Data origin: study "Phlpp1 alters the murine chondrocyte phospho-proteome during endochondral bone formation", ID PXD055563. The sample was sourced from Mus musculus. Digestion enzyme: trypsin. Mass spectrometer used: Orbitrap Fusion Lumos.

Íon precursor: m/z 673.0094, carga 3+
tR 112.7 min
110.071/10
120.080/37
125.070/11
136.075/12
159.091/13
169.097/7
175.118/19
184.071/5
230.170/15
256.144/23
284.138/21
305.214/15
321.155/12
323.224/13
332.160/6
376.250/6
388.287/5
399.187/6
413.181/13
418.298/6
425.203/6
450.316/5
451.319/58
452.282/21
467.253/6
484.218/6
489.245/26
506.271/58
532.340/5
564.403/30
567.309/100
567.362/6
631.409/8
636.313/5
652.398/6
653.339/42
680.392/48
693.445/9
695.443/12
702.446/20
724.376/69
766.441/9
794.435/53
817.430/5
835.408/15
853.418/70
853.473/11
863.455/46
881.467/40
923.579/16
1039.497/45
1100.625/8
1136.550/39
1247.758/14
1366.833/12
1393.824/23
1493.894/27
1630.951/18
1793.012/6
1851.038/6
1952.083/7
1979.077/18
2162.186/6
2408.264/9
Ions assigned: 175.118 -> y1 | 506.271 -> y4 | 653.339 -> y5 | 724.376 -> y6 | 853.418 -> y7 | 1039.497 -> y8 | 1136.550 -> y9 | 452.282 -> b1 | 567.309 -> b2 | 680.392 -> b3 | 794.435 -> b4 | 881.467 -> b5 | 321.155 -> y2-17 | 489.245 -> y4-17 | 636.313 -> y5-17 | 835.408 -> y7-18 | 863.455 -> b5-18 | 652.398 -> a3 | 766.441 -> a4 | 853.473 -> a5 | 169.097 -> int. PA | 256.144 -> int. PW-28 | 284.138 -> int. PW | 332.160 -> int. PAY | 413.181 -> int. PWE | 484.218 -> int. PWEA | 120.080 -> immonium F | 136.075 -> immonium Y | 159.091 -> immonium W | 305.214 -> tag ion
Shortlist:
1. (+304.21)-FDLNSPWEAFPAYR	99%
Mods: a TMTpro tag on the N-terminus; Chemical formula: C90[13C]7H134N20[15N]2O25; Mass error: -0.1 ppm; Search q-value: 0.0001; Protein match: NADH dehydrogenase [ubiquinone] iron-sulfur protein 3, mitochondrial (Ndufs3, Q9DCT2); Species: Mus musculus; Order taken from the database: P11-Y13